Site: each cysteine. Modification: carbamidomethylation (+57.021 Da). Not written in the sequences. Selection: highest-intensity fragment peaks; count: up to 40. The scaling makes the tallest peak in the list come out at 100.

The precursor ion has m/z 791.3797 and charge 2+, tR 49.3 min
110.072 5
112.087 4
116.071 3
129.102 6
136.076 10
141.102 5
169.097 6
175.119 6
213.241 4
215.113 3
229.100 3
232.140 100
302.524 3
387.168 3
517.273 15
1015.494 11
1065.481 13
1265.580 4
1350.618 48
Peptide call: APMSYPFRDGLDGR (90%)
Formula: C69H104N20O21S
Theoretical neutral mass: 1580.7406 Da
Share of listed intensity explained: 92%
Backbone bonds with an ion: 5 of 13
Measured neutral mass: 1580.745 Da
Residues the ladder does not order: A1-P2, M3-S4, Y5-D9, G10-D12
Annotated peaks:
* 232.140 = y2
* 1350.618 = b12
* 517.273 = y5
* 1065.481 = b9
* 1015.494 = y9-NH3
* 136.076 = Y immonium
* 175.119 = y1
* 169.097 = b2
* 141.102 = a2
* 1265.580 = y11-NH3
* 112.087 = R-NH3 immonium
* 387.168 = b4
* 215.113 = y2-NH3
* 229.100 = int PM

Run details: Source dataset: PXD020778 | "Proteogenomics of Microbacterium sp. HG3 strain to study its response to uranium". Sample source (organism): Microbacterium sp. Conditions of this sample: strain: HG3. Enzyme: trypsin. The experiment used Q Exactive HF as its mass spectrometer.